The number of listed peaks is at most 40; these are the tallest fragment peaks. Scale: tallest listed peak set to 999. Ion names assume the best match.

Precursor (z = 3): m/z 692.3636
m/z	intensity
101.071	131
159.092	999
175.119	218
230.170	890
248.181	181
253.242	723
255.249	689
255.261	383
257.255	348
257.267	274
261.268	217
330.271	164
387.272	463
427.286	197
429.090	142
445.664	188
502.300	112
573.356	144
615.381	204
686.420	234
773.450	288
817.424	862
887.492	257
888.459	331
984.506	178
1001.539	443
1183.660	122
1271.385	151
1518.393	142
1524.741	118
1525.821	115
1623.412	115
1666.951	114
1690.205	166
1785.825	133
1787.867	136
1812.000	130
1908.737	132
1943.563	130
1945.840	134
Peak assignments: 175.119 = y1 +R, 387.272 = y3 +LV, 502.300 = y4 +D, 615.381 = y5 +I, 686.420 = y6 +A, 773.450 = y7 +S, 887.492 = y8 +N, 1001.539 = y9 +N, 573.356 = b3 +K[TMT6plex]SQ, 817.424 = b5 +ED, 888.459 = b6 +A, 984.506 = y9-NH3, 427.286 = b2-H2O, 330.271 = a1, 101.071 = Imm-Q, 159.092 = Imm-W, 230.170 = tag ion
Proposed peptide: K[TMT6plex]SQEDAWNNSAIDLVR
Probability correct: 0.85
Also possible: [TMT6plex]-KSQEDAWNNSAIDLVR (0.15)
Monoisotopic mass: 2074.0646 Da | Error: +2.1 ppm | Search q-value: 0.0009 | Order taken from the database: K1-Q3, E4-D5, L14-V15

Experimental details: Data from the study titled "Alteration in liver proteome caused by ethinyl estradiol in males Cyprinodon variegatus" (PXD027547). Source organism: Cyprinodon variegatus. Sample conditions: run type: fraction series; material: liver; sex: male; TMT mix: 5 ethinyl estradiol 100 ng/L pools and 5 solvent control (DMSO) pools; time: 7 days exposure. Peptides were generated by digestion with trypsin. Data were collected on LTQ Orbitrap Elite.